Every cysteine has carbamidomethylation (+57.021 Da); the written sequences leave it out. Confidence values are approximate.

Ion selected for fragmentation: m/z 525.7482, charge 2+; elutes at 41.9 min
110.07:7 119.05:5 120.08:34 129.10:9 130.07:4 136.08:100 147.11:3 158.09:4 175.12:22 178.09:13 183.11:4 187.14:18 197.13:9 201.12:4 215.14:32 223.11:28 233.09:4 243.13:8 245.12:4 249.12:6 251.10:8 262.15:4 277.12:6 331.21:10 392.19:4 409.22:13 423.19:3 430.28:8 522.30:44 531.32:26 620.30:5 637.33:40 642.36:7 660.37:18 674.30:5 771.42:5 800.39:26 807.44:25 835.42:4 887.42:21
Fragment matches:
mz,ion
175.12,y1+
262.15,y2+
409.22,y3+
522.30,y4+
637.33,y5+
800.39,y6+
887.42,y7+
251.10,b2+
158.09,y1-NH3+
245.12,y2-NH3+
392.19,y3-NH3+
620.30,y5-NH3+
233.09,b2-H2O+
223.11,a2+
120.08,Imm-F
136.08,Imm-Y
Shortlist:
#1 YSYN[Deamidated]LFSR (0.99)
PTMs: deamidation on N4 | Calculated mass: 1049.4818 Da | Error: +0.0 ppm | Intensity explained: 60% | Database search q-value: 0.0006 | Taxon: Homo sapiens | Order not shown by the fragments: none

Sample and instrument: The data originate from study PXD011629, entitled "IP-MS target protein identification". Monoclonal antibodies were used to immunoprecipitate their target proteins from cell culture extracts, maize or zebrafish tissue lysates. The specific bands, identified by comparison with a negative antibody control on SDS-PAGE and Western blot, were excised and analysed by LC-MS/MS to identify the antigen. Conditions of this sample: material: SDS-PAGE gel band of immunoprecipitate; treatment: immunoprecipitation with monoclonal antibody; extract: antibody pull-down, in-gel digest. Proteins were proteolysed with trypsin. Fragmentation by HCD.